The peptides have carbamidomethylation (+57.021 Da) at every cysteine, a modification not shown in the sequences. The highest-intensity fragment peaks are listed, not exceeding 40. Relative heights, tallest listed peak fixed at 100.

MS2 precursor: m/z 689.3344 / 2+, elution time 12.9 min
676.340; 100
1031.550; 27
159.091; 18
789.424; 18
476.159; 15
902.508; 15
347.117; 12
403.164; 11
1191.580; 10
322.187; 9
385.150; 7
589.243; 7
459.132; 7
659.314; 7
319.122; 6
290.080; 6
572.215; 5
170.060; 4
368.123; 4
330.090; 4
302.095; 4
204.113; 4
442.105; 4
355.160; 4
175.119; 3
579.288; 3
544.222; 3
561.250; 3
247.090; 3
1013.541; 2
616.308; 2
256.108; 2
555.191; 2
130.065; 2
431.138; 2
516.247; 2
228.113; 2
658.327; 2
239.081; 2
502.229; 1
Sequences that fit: {"WCELIPGAEFR": "near certain, 99%"}
Calculated monoisotopic mass: 1376.6547 Da | Explained intensity: 84% | Bond coverage: 8 of 10 | Observed mass: 1376.654 Da
Ion assignments:
* 159.091 = W immonium
* 175.119 = y1
* 290.080 = internal CE
* 319.122 = a2
* 322.187 = y2
* 347.117 = b2
* 355.160 = internal PGAE
* 385.150 = internal CEL-H2O
* 403.164 = internal CEL
* 476.159 = b3
* 502.229 = internal PGAEF
* 516.247 = internal CELI
* 561.250 = a4
* 579.288 = y5
* 589.243 = b4
* 658.327 = y6-H2O
* 659.314 = y6-NH3
* 676.340 = y6
* 789.424 = y7
* 902.508 = y8
* 1013.541 = y9-H2O
* 1031.550 = y9
* 1191.580 = y10

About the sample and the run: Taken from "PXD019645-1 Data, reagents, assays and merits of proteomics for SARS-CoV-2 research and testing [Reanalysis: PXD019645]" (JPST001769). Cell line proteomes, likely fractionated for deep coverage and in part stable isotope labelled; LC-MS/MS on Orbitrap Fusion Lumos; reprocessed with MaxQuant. Enzyme used for proteolysis: trypsin. Data were collected on Orbitrap Fusion Lumos.